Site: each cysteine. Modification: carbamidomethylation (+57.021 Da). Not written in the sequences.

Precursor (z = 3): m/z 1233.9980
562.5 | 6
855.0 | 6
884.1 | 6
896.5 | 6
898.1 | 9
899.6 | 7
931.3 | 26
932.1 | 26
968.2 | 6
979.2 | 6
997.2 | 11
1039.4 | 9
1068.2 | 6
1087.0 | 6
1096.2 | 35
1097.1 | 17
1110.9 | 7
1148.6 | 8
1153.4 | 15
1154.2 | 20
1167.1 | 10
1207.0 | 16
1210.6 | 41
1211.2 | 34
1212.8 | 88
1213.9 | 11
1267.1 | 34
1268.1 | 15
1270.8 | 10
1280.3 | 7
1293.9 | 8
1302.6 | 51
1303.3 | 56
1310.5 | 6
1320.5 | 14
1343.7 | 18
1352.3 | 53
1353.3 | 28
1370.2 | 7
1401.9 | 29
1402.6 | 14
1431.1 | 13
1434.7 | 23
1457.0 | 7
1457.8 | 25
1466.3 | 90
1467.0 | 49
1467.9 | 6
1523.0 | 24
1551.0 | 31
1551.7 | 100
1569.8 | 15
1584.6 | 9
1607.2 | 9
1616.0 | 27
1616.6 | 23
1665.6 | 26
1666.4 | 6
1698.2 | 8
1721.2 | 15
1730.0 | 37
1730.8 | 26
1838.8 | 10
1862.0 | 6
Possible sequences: {"IQEVEGIEVVAINDLTDAKM[Oxidation]LAHLLKYDTTQGR": 0.90}
Theoretical neutral mass: 3698.9189 Da
Bond coverage: 19 of 32
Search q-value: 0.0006
Protein: Glyceraldehyde-3-phosphate dehydrogenase (C8U37_105161, A0A2T5IN64)
Location: 21-53
Ion assignments:
y5: 562.5
y12: 1402.6
y16: 1862.0
y16²⁺: 931.3
y18²⁺ +TD: 1039.4
y19²⁺ +L: 1096.2
y20²⁺ +D: 1153.4
y21²⁺ +N: 1210.6
y22²⁺ +I: 1267.1
y23²⁺ +A: 1302.6
y24²⁺ +V: 1352.3
y25²⁺ +V: 1401.9
y26²⁺ +E: 1466.3
y27²⁺ +I: 1523.0
y28²⁺ +G: 1551.7
y29²⁺ +E: 1616.0
y30²⁺ +V: 1665.6
y30³⁺: 1110.9
y31²⁺ +E: 1730.0
b17: 1838.8
b24²⁺: 1310.5
b26²⁺ +LK: 1431.1
b28²⁺ +YD: 1569.8
y19-H2O²⁺: 1087.0

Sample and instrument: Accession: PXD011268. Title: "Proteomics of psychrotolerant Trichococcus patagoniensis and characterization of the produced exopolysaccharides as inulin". The sample is from Trichococcus patagoniensis. Recorded for this sample: strain: DSM 18806T; material: cells; treatment: growth at 0 °C; extract: French press lysate, in-gel tryptic digest; fraction: gel slice c. enzyme=trypsin. MS2 spectra: CID, acquired on LTQ Orbitrap. Low-resolution MS/MS; allow 0.5 m/z on fragment masses.